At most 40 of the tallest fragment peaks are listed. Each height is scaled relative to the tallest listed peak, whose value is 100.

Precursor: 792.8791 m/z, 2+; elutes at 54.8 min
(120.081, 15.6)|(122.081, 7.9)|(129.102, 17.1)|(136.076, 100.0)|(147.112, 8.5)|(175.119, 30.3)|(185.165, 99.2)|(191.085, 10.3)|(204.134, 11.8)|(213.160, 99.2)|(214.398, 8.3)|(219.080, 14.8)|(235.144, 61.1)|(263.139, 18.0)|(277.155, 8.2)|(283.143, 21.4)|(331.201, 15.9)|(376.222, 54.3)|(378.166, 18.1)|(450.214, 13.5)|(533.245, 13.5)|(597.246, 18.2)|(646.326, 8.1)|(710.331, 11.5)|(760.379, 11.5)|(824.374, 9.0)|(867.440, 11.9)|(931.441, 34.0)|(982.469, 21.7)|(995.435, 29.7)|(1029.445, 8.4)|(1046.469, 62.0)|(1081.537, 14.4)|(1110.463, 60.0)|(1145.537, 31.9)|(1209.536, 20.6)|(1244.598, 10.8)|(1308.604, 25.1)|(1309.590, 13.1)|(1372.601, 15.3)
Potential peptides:
* VIYVDGNNLM[+15.9949]M[+15.9949]QR [confident, 99%]
Modified residues: oxidation on M10 and oxidation on M11
Chemical formula: C66H109N19O22S2
Backbone bonds with an ion: 9 of 12
Precursor neutral mass: 1583.744 Da
Order not fixed by the main ion series: V1-I2, G6-N7, M11-Q12
Assigned peaks:
136.076 → Y immonium
175.119 → y1
185.165 → a2
213.160 → b2
235.144 → internal YV-CO
263.139 → internal YV
277.155 → internal IY
376.222 → b3
378.166 → internal YVD
450.214 → y3
597.246 → y4
710.331 → y5
760.379 → y6-CH4SO
824.374 → y6
931.441 → y8-CH4SO
995.435 → y8
1046.469 → y9-CH4SO
1110.463 → y9
1145.537 → y10-CH4SO
1209.536 → y10
1308.604 → y11-CH4SO
1372.601 → y11

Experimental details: Sample details: method: Q Exactive HF. Cleavage enzyme: trypsin. Method used for fragmentation: HCD.